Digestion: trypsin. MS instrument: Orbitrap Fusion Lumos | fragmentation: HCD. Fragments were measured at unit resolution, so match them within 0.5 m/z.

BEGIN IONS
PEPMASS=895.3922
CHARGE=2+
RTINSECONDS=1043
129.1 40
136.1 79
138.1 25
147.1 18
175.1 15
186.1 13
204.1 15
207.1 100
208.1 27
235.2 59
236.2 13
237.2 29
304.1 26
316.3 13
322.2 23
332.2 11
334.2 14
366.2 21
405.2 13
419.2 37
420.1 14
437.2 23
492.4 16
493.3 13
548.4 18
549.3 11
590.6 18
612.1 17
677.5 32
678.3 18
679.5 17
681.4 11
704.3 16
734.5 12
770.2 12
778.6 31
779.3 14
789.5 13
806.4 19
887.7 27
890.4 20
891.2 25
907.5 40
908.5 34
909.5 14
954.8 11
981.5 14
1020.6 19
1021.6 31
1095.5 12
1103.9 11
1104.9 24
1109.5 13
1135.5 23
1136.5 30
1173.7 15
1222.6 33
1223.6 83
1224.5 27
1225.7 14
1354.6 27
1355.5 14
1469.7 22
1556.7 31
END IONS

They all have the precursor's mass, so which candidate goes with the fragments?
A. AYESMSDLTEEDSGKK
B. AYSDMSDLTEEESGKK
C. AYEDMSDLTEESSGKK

Option B. Matched b and y ions by option: 5 for A, 17 for B and 6 for C.

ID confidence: very high, 99%
Fragment ions: 129.1 y1-H2O | 136.1 immonium Y | 147.1 y1 | 207.1 a2 | 235.2 b2 | 304.1 b3-H2O | 322.2 b3 | 332.2 y3 | 419.2 y4 | 420.1 y4 M+1 | 437.2 b4 | 548.4 y5 | 612.1 y11++ | 677.5 y6 or y12++ | 770.2 b7 | 778.6 y14++ | 789.5 y7-NH3 | 806.4 y7 | 890.4 y8-NH3 | 907.5 y8 | 1020.6 y9 | 1095.5 b10-H2O | 1135.5 y10 | 1222.6 y11